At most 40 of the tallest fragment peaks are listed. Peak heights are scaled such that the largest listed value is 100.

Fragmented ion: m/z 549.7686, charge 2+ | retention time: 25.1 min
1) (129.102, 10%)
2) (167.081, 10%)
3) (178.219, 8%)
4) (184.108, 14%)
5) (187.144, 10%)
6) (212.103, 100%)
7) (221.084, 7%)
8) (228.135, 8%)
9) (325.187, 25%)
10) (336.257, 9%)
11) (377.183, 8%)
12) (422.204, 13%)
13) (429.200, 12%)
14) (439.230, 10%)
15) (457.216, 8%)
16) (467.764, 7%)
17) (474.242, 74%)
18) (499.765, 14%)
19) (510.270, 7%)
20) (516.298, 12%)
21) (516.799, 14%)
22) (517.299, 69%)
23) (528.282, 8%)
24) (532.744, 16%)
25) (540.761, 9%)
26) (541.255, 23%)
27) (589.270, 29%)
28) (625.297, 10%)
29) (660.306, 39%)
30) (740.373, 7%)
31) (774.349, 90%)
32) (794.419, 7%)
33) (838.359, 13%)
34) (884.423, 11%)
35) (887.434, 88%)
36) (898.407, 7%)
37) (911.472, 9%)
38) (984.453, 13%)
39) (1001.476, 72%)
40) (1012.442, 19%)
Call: PNLNADQRNG (99%)
Elemental formula: C43H71N17O17 | Theoretical neutral mass: 1097.5214 Da | Cleavages seen: 6 of 9 | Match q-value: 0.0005 | Source protein: Immunoglobulin G-binding protein A (spa, P38507) | Position in protein: 54-63 | Observed mass: 1097.523 Da | Residues whose order the peaks leave open: Q7-G10
Ion assignments: 474.242 [y4], 589.270 [y5], 660.306 [y6], 774.349 [y7], 887.434 [y8], 1001.476 [y9], 212.103 [b2], 325.187 [b3], 439.230 [b4], 510.270 [b5], 625.297 [b6], 457.216 [y4-NH3], 984.453 [y9-NH3], 422.204 [b4-NH3], 184.108 [a2], 540.761 [precursor-H2O 2+], 541.255 [precursor-NH3 2+], 228.135 [int NL]

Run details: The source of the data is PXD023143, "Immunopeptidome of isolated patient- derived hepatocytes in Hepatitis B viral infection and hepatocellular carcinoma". The biological source of the sample is Homo sapiens. These are peptides measured without any protease digest. Spectra were recorded on Orbitrap Fusion Lumos using HCD fragmentation.